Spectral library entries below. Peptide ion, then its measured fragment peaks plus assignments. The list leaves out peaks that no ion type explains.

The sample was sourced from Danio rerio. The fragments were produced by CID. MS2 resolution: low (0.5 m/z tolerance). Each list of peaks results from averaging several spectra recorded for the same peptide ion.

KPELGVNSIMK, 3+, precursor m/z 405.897
278.00 [0.09] y2
312.60 [0.16] b6^2
369.60 [0.10] b7^2
391.20 [0.08] y3
399.80 [1.00] precursor-18^3
478.20 [0.07] y4
479.40 [0.03] y4 13C
525.40 [0.10] b5
592.40 [0.15] y5
624.40 [0.05] b6
Probability: 98%

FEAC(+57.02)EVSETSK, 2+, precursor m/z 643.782
249.00 [0.26] a2
277.00 [0.40] b2
335.20 [0.11] y3
348.20 [0.16] b3
446.20 [0.07] y4-18
464.20 [0.11] y4
480.40 [0.06] a4
505.80 [0.08] y9^2
508.20 [0.08] b4
533.20 [0.09] y5-18
551.40 [0.69] y5
552.40 [0.18] y5 13C
619.20 [0.07] b5-18
633.20 [0.07] y6-17
634.80 [0.34] precursor-18^2
650.40 [0.13] y6
718.20 [0.08] b6-18
736.40 [0.16] b6
737.40 [0.07] b6 13C
761.40 [0.07] y7-18
779.40 [0.38] y7
780.40 [0.13] y7 13C
922.40 [0.07] y8-17
939.40 [0.33] y8
940.40 [0.15] y8 13C
952.40 [0.08] b8
992.40 [0.09] y9-18
1010.60 [1.00] y9
1011.40 [0.52] y9 13C
Probability: 99%

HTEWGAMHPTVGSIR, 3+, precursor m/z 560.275
531.20 [0.14] y5
729.40 [1.00] y7
730.40 [0.32] y7 13C
813.20 [0.22] b7
814.20 [0.10] b7 13C
866.40 [0.09] y8
Probability: 99%

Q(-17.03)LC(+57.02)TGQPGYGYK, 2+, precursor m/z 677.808
367.20 [0.30] y3
385.20 [0.14] b3
486.20 [0.16] b4
525.20 [0.24] b5-18
530.20 [0.06] y4
543.20 [0.22] b5
544.20 [0.09] b5 13C
565.80 [0.11] y10^2
668.80 [0.54] precursor-18^2
671.40 [0.57] b6
672.40 [0.11] b6 13C
684.40 [1.00] y6
685.40 [0.42] y6 13C
768.20 [0.06] b7
812.40 [0.10] y7
813.40 [0.06] y7 13C
869.40 [0.17] y8
870.40 [0.10] y8 13C
988.40 [0.21] b9
989.40 [0.10] b9 13C
1208.60 [0.08] b11
1209.60 [0.06] b11 13C
Probability: 99%